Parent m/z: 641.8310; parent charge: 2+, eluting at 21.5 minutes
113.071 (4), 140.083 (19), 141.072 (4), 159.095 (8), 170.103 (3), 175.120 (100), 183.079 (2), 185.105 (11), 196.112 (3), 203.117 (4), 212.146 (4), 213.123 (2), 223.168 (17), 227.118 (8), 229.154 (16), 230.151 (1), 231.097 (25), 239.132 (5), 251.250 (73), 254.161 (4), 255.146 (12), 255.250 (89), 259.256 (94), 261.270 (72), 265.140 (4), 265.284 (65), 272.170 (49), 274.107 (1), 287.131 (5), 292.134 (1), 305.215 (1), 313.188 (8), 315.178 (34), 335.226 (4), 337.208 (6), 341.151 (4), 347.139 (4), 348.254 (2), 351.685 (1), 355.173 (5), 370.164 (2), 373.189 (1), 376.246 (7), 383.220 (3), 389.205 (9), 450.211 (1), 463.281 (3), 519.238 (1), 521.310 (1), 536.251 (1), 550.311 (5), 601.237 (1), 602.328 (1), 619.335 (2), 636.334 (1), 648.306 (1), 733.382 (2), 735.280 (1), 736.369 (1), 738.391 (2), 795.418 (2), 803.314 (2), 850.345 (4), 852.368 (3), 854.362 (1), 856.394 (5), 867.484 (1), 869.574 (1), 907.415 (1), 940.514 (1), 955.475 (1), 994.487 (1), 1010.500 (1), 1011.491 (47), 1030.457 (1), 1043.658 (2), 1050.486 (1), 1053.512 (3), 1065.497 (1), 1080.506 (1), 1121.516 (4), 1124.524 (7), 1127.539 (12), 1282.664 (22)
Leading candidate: [TMTpro]-ASSSTGTDPR
Est. probability: 0.99
Mods: a TMTpro tag on the N-terminus; Elemental formula: C45[13C]7H88N14[15N]2O21; Precursor mass error: -0.9 ppm; Cleavages seen: 7 of 9; Precursor neutral mass: 1281.647 Da; Order taken from the database: S4-T5, T7-D8
Fragment matches: 175.120 y1, 254.161 y2-H2O, 255.146 y2-NH3, 272.170 y2, 305.215 intact tag, 348.254 a1, 370.164 y3-NH3, 376.246 b1, 463.281 b2, 550.311 b3, 619.335 b4-H2O, 738.391 b5, 795.418 b6, 907.415 y9, 1011.491 b8

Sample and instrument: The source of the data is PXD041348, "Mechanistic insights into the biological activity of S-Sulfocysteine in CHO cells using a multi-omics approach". The origin of the sample is Cricetulus griseus. Conditions of this sample: run type: fraction series; strain: CHO-K1 GS; material: cells; extract: tryptic peptides, high pH reversed-phase fraction; fraction: fraction 1. Proteins were proteolysed with trypsin. MS used: timsTOF Pro.